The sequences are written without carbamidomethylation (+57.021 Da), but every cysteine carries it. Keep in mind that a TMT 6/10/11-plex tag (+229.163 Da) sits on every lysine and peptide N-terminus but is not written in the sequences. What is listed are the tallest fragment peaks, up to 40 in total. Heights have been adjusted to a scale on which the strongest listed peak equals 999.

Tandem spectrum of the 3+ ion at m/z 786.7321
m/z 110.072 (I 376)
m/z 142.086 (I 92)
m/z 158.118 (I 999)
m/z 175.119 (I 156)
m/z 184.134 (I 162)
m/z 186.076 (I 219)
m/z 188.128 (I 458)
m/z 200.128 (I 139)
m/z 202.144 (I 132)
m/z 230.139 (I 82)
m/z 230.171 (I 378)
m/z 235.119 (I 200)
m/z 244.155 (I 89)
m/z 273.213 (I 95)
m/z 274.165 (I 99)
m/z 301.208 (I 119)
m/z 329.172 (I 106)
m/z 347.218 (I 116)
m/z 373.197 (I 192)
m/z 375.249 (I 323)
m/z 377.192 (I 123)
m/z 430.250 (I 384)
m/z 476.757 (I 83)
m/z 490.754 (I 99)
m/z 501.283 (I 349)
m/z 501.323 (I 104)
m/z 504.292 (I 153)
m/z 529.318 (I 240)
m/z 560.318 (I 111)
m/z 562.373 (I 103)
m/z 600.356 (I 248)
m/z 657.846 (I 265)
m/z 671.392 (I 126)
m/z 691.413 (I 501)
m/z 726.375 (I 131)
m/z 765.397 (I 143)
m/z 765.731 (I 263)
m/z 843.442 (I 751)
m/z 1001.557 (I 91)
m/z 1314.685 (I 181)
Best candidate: AEVAAGDHPTDAEM[Oxidation]KGER
Reliability: very likely
Could also be: nothing close
Formula: C92[13C]8H162N26[15N]2O35S
Monoisotopic mass: 2357.1687 Da
Intensity explained: 42%
Bonds covered: 8 of 17
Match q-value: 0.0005
Source protein: Peptidyl-prolyl cis-trans isomerase FKBP4 (Fkbp4, P30416)
Position in protein: 427-444
Stretches of unproven order: G6-D7, P9-E17
Fragment ions:
ion	m/z
y1	175.119
b1	301.208
b2	430.250
b3	529.318
b4	600.356
b5	671.392
b7	843.442
b8^2	490.754
y7-CH4SO	1001.557
y10-CH4SO	1314.685
a1	273.213
a3	501.323
prec-CH4SO^3	765.397
Imm-H	110.072
tag ion	230.171
prec-CH4SO^3+i	765.731

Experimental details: Taxon: Mus musculus. The sample: strain: C57BL/6 background; material: tibialis anterior muscle; health: mixed: healthy and Duchenne muscular dystrophy models; time: 80 weeks of age; multiplexed genotypes: wild type, mdx, mdx52 (3 mice each); fraction: IEF fraction 45. The protease here was trypsin. Mass spectrometer: Q Exactive. Fragmentation method: HCD.